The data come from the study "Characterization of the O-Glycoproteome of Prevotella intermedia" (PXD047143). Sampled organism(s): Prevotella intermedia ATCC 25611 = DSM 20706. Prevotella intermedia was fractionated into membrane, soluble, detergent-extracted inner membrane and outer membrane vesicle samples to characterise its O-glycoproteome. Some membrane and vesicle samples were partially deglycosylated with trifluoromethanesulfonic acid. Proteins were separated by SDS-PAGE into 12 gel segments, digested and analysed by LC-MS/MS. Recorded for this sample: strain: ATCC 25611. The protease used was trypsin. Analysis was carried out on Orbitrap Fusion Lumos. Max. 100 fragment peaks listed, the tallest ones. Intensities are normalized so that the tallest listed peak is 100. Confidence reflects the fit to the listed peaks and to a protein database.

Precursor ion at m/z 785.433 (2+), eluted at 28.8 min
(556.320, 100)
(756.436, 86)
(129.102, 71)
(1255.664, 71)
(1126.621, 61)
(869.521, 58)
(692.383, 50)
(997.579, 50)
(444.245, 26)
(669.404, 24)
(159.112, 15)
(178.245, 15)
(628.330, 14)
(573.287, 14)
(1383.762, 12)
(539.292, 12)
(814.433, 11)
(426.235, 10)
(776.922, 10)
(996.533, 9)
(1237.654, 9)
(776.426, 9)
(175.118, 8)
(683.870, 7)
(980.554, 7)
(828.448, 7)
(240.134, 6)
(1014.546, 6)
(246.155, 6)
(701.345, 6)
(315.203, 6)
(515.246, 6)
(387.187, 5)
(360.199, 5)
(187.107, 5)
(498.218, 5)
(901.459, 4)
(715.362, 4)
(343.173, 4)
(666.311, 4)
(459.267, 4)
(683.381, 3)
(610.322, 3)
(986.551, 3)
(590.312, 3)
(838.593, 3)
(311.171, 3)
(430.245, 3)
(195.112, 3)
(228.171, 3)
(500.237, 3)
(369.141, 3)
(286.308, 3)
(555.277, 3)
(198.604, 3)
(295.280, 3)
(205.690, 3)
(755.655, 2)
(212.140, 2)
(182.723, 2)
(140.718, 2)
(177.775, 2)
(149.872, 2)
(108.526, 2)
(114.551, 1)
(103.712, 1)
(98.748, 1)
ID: SVKQ(+0.98)EQLSIPVNAR, 50%; SVKQ(+0.98)EQISIPVNAR, 50%
Leucine and isoleucine cannot be told apart here.
Labelled peaks, taking the likeliest candidate:
mz,ion
159.112,a2
175.118,y1
187.107,b2
228.171,int. VK
246.155,y2
311.171,int. PVN
315.203,b3
343.173,y3-NH3
360.199,y3
387.187,int. KQ(+0.98)E
426.235,b4-H2O
444.245,b4
459.267,y4
500.237,int. Q(+0.98)EQL
515.246,int. KQ(+0.98)EQ
539.292,y5-NH3
555.277,b5-H2O
556.320,y5
573.287,b5
628.330,y11^2
669.404,y6
683.381,y12-H2O^2
683.870,y12-NH3^2
692.383,y12^2
701.345,b6
756.436,y7
776.426,parent-H2O^2
776.922,parent-NH3^2
814.433,b7
869.521,y8
901.459,b8
980.554,y9-NH3
986.551,a9
996.533,b9-H2O
997.579,y9
1014.546,b9
1126.621,y10
1237.654,y11-H2O
1255.664,y11
1383.762,y12